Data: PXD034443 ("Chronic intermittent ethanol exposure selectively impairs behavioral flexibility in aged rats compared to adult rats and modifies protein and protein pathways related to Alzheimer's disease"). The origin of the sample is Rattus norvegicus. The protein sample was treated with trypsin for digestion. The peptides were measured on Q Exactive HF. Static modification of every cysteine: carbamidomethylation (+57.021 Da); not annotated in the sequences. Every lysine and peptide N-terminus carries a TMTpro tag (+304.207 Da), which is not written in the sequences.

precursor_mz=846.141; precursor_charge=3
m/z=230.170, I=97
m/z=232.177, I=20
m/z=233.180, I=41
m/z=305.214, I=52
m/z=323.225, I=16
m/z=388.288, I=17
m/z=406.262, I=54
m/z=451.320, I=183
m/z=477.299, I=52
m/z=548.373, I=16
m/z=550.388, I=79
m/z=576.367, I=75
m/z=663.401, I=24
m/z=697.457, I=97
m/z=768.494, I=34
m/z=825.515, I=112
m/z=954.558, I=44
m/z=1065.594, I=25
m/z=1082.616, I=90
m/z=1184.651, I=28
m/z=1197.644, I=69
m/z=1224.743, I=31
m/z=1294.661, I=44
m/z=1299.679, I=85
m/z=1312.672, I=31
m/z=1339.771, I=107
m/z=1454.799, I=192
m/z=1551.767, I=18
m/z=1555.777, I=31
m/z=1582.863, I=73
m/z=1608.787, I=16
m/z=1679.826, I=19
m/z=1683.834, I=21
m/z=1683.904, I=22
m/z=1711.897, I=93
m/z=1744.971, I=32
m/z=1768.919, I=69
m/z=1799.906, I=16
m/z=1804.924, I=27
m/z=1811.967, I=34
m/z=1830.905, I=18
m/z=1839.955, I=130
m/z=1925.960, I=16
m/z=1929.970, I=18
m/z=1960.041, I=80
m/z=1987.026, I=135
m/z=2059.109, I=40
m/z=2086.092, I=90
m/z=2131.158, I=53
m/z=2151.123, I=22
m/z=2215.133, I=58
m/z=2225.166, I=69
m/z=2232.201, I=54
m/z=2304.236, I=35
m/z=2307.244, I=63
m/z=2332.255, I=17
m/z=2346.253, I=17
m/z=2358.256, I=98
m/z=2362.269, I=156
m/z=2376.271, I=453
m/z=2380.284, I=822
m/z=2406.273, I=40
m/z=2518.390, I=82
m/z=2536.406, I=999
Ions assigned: 305.214 (intact tag), 406.262 (b(1)), 451.320 (y(1)), 477.299 (b(2)), 548.373 (a(3)), 550.388 (y(2)), 576.367 (b(3)), 663.401 (b(4)), 697.457 (y(3)), 768.494 (y(4)), 825.515 (y(5)), 954.558 (y(6)), 1065.594 (y(7)-NH3), 1082.616 (y(7)), 1197.644 (y(8)), 1224.743 (b(6)), 1294.661 (y(9)-H2O), 1312.672 (y(9)), 1339.771 (b(7)), 1454.799 (b(8)), 1582.863 (b(9)), 1683.904 (a(10)), 1711.897 (b(10)), 1744.971 (y(10)), 1768.919 (b(11)), 1811.967 (a(12)), 1839.955 (b(12)), 1987.026 (b(13)), 2086.092 (b(14)), 2131.158 (y(14)), 2536.406 (precursor)
Hits:
- TAVSEKDDQEGAFVK [0.99]
Modifications: only the fixed ones
Molecular formula: C93[13C]21H185N21[15N]6O36
Explained intensity: 55%
Backbone bonds with an ion: 14 of 14
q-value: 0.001
Observed mass: 2535.401 Da